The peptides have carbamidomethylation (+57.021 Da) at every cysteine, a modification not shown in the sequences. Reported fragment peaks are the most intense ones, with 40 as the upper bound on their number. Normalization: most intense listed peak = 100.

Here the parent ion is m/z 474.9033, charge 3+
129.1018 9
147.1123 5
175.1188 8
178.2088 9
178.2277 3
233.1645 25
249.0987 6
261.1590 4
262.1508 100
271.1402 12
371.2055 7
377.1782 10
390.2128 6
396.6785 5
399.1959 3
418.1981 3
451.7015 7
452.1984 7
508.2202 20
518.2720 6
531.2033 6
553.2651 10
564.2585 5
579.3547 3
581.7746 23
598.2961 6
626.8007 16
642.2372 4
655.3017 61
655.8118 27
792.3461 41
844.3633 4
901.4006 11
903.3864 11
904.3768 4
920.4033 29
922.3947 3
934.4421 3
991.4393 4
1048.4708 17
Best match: IFK[+114.0429]QHFMDSR, confident
Modified residues: a diglycine remnant of ubiquitin on K3
Molecular formula: C63H95N19O17S
Calculated monoisotopic mass: 1421.6874 Da
Precursor error: +0.5 ppm
Explained intensity: 55%
Bonds covered: 7 of 9
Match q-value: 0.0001
Precursor neutral mass: 1421.688 Da
Order not shown by the fragments: I1-F2, H5-F6
Peaks accounted for: y1 = 175.12; y2 = 262.15; y3 = 377.18; y4 = 508.22; y6 = 792.35; y6 2+ = 396.68; y7 = 920.40; y8 2+ = 581.77; b2 = 261.16; y7-H2O 2+ = 451.70; a2 = 233.16; int(K[+114.0429]Q) = 371.21; int(FK[+114.0429]) = 390.21; int(FK[+114.0429]Q) = 518.27; int(HFMD) = 531.20

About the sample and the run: The sample is from Homo sapiens. The sample: strain: HEK293T; material: cells; genotype: mysterin RING finger mutant (H4014N) overexpression; extract: K-ε-GG ubiquitin remnant peptide enrichment. Protease: trypsin. The spectra come from Orbitrap Fusion Lumos, and fragmentation was by HCD.